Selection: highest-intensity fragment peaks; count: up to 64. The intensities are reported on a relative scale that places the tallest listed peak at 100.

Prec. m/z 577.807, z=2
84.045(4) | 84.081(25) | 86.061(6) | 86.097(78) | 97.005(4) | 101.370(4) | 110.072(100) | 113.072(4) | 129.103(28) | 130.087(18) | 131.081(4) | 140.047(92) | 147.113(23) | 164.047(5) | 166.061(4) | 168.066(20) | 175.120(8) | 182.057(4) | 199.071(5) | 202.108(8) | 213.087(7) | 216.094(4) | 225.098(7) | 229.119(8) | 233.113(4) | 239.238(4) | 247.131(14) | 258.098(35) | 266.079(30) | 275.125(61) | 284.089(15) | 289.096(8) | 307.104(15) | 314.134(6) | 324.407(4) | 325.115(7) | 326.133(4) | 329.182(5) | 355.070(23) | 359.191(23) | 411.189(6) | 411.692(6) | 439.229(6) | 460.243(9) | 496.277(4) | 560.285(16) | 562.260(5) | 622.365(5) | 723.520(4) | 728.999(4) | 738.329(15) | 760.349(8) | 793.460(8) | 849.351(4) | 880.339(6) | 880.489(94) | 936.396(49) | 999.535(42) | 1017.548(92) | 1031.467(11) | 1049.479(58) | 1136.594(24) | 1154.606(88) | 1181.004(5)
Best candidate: HHSQLIYTR (confident)
PTMs: none | Chemical formula: C51H79N17O14 | Theoretical neutral mass: 1153.5992 Da | Share of listed intensity explained: 46% | Backbone bonds with an ion: 5 of 8 | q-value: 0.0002 | Protein match: 40S ribosomal protein S25 (NEMVEDRAFT_v1g190935, A7SKY1) | Position in protein: 101-109 | Taxon: Nematostella vectensis | Measured neutral mass: 1153.599 Da
Fragment matches:
84.045(4) Imm-Q-NH3 | 84.081(25) ? | 86.061(6) ? | 86.097(78) Imm-L/I | 97.005(4) ? | 101.370(4) ? | 110.072(100) Imm-H | 113.072(4) ? | 129.103(28) ? | 130.087(18) ? | 131.081(4) ? | 140.047(92) ? | 147.113(23) ? | 164.047(5) ? | 166.061(4) ? | 168.066(20) ? | 175.120(8) y(1) | 182.057(4) ? | 199.071(5) ? | 202.108(8) ? | 213.087(7) ? | 216.094(4) ? | 225.098(7) ? | 229.119(8) ? | 233.113(4) ? | 239.238(4) ? | 247.131(14) a(2) | 258.098(35) ? | 266.079(30) ? | 275.125(61) b(2) | 284.089(15) ? | 289.096(8) ? | 307.104(15) ? | 314.134(6) ? | 324.407(4) ? | 325.115(7) ? | 326.133(4) ? | 329.182(5) int. SQL | 355.070(23) ? | 359.191(23) ? | 411.189(6) ? | 411.692(6) ? | 439.229(6) y(3) | 460.243(9) ? | 496.277(4) ? | 560.285(16) ? | 562.260(5) ? | 622.365(5) ? | 723.520(4) ? | 728.999(4) ? | 738.329(15) ? | 760.349(8) ? | 793.460(8) y(6) | 849.351(4) ? | 880.339(6) ? | 880.489(94) y(7) | 936.396(49) ? | 999.535(42) y(8)-H2O | 1017.548(92) y(8) | 1031.467(11) ? | 1049.479(58) ? | 1136.594(24) ? | 1154.606(88) p | 1181.004(5) ?

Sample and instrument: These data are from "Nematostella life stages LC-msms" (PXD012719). The sample was prepared from Nematostella vectensis. Proteins were cut into peptides with trypsin. Acquired on Q Exactive. The peak lists were processed by MaxQuant, which moves fragments of known charge to their 1+ m/z.